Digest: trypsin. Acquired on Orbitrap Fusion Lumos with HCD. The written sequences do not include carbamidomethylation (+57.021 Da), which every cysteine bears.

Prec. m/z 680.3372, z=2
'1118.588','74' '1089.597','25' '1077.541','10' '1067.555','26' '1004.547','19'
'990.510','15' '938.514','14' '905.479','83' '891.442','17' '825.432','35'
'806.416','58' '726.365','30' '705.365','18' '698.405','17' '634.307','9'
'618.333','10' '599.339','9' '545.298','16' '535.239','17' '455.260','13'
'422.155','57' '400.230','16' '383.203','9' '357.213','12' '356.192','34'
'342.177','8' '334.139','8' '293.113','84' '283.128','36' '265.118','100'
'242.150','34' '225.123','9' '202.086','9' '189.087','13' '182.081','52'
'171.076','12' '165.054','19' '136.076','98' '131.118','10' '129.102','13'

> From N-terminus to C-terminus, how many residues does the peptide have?
A total of 11 residues.

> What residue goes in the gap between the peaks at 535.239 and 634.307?
A gap of 99.068 fits valine (V), residue mass 99.068.

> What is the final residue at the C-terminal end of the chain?
Tyrosine, Y.

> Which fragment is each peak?
mz,ion
182.081,y1 +Y
283.128,y2 +T
726.365,y6
825.432,y7 +V
938.514,y8 +I
1067.555,y9 +E
293.113,b2 +YE
422.155,b3 +E
535.239,b4 +I
634.307,b5 +V
891.442,b7 +KE
990.510,b8 +V
1077.541,b9 +S
265.118,a2
171.076,internal-ST-H2O
189.087,internal-ST
357.213,internal-VKE
136.076,Y immonium

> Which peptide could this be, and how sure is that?
YEEIVKEVSTY [0.99]